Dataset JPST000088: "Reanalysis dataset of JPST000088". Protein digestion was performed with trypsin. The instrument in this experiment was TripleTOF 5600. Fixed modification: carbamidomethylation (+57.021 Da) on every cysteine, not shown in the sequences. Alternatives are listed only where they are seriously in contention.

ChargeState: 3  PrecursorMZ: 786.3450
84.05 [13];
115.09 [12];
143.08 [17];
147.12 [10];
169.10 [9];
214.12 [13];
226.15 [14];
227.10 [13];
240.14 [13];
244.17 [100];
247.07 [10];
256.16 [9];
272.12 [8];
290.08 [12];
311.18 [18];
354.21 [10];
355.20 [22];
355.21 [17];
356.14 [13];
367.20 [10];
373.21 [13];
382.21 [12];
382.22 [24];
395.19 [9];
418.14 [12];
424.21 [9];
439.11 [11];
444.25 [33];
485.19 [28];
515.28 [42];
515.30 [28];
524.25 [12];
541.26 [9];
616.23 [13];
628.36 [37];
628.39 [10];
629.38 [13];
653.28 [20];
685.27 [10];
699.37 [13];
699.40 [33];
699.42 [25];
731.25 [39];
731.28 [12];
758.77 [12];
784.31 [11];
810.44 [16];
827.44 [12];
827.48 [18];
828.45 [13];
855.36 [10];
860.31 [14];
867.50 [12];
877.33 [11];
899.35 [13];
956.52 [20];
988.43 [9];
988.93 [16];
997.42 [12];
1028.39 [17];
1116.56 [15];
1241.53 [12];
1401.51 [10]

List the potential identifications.
AAAPAPEEEMDECEQALAAEPK (prob. 0.99)

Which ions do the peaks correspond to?
244.17 -> y2, 515.28 -> y5, 628.36 -> y6, 444.25 -> y4, 699.40 -> y7, 485.19 -> int. PEEE, 355.20 -> y3-H2O, 956.52 -> y9, 653.28 -> int. PAPEEE, 143.08 -> b2, 988.93 -> y17 2+ isotope, 810.44 -> y8-NH3, 226.15 -> y2-H2O, 373.21 -> y3, 616.23 -> int. PEEEM, 214.12 -> b3, 240.14 -> int. AAP, 356.14 -> int. PEE, 997.42 -> b10, 382.21 -> b5, 418.14 -> int. CEQ, 1401.51 -> b13, 256.16 -> int. ALA, 395.19 -> int. PAPE, 988.43 -> y17 2+

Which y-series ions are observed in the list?
y2, y3, y4, y5, y6, y7, y9 and y17.

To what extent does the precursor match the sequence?
m/z calculated: 786.3472. Resulting error: -2.8 ppm.

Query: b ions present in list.
b2, b3, b5, b10 and b13.